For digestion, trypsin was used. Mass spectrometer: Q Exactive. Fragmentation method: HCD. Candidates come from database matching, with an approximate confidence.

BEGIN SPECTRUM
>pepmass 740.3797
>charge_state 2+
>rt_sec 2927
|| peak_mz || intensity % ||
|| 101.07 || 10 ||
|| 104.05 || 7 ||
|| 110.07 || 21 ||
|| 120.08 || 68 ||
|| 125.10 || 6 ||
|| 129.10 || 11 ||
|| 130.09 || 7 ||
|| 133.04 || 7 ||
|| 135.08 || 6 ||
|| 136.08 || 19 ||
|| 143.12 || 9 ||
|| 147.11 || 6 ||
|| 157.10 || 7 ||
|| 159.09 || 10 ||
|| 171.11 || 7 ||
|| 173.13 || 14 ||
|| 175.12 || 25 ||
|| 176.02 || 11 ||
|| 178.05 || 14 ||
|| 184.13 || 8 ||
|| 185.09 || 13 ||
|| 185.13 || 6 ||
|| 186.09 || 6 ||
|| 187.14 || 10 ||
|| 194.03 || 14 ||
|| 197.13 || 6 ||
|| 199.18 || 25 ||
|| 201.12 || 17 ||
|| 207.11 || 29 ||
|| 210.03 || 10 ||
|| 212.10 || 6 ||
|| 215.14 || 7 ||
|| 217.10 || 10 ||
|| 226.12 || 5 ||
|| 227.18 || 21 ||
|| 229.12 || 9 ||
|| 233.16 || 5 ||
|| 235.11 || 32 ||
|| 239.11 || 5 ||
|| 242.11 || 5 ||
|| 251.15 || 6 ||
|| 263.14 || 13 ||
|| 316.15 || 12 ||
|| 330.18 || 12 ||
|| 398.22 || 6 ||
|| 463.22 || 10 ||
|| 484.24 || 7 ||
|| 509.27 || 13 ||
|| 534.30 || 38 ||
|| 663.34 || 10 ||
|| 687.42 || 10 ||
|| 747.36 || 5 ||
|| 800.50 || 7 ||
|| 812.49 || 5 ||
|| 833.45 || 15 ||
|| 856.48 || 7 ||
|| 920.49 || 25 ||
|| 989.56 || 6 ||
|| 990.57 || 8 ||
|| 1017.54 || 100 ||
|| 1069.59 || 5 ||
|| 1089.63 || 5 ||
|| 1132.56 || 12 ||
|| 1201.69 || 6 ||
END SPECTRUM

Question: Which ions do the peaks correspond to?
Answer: y1 +R at 175.12, y4 +PVY at 534.30, y5 +E at 663.34, y7 +GL at 833.45, y8 +S at 920.49, y9 +P at 1017.54, y9²⁺ at 509.27, y10 +D at 1132.56, b2 +FS at 235.11, b4 +LD at 463.22, b2-H2O at 217.10, b3-H2O at 330.18, a2 at 207.11, internal GL-CO at 143.12, internal PS-CO at 157.10, internal GL at 171.11, internal SL-CO at 173.13, internal PS at 185.09, internal PV at 197.13, internal SL at 201.12, internal LD at 229.12, internal PSG at 242.11, internal VY at 263.14, internal SLD at 316.15, internal PSGLE at 484.24, imm(F) at 120.08, imm(Y) at 136.08

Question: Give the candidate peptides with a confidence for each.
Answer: FSLDPSGLEPVYR
Match confidence: high